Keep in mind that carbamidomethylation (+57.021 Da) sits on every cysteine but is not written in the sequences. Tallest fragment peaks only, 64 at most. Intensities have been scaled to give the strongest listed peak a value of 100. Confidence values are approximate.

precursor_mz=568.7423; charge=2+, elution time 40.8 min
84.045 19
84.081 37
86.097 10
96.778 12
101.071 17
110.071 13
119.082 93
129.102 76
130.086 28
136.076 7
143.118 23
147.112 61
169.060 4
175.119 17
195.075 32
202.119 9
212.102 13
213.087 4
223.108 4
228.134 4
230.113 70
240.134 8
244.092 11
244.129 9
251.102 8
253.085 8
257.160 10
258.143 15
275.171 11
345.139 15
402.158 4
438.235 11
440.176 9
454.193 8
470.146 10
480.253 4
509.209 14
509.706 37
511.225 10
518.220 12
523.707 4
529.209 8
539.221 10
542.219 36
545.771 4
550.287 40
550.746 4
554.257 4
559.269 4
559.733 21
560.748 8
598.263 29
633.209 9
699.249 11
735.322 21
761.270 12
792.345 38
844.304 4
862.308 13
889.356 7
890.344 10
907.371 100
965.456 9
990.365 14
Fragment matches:
147.112  y(1) +K
275.171  y(2) +Q
438.235  y(3) +Y
598.263  y(4) +C
735.322  y(5) +H
792.345  y(6) +G
907.371  y(7) +D
454.193  y(7)++
518.220  y(8)++ +Q
230.113  b(2) +TQ
345.139  b(3) +D
402.158  b(4) +G
539.221  b(5) +H
699.249  b(6) +C
862.308  b(7) +Y
990.365  b(8) +Q
129.102  y(1)-H2O
130.086  y(1)-NH3
257.160  y(2)-H2O
258.143  y(2)-NH3
889.356  y(7)-H2O
890.344  y(7)-NH3
509.209  y(8)-H2O++
509.706  y(8)-NH3++
212.102  b(2)-H2O
213.087  b(2)-NH3
844.304  b(7)-H2O
202.119  a(2)
511.225  a(5)
559.733  p-H2O++
244.092  internal-QD
470.146  internal-DGHC
84.045  immonium Q-NH3
84.081  immonium K-NH3
101.071  immonium Q
110.071  immonium H
136.076  immonium Y
First choice: TQDGHCYQK, almost certain
Mods: only the fixed ones | Error: -1.4 ppm | Share of listed intensity explained: 67% | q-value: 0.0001

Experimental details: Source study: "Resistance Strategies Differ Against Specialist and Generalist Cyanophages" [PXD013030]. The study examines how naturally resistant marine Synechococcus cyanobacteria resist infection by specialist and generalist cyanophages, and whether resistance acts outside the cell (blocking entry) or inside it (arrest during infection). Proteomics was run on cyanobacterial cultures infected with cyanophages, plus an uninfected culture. The sample: organism: Synechococcus; treatment: cyanophage infection. enzyme=trypsin. The mass spectrometer used was Q Exactive, with HCD as the fragmentation method.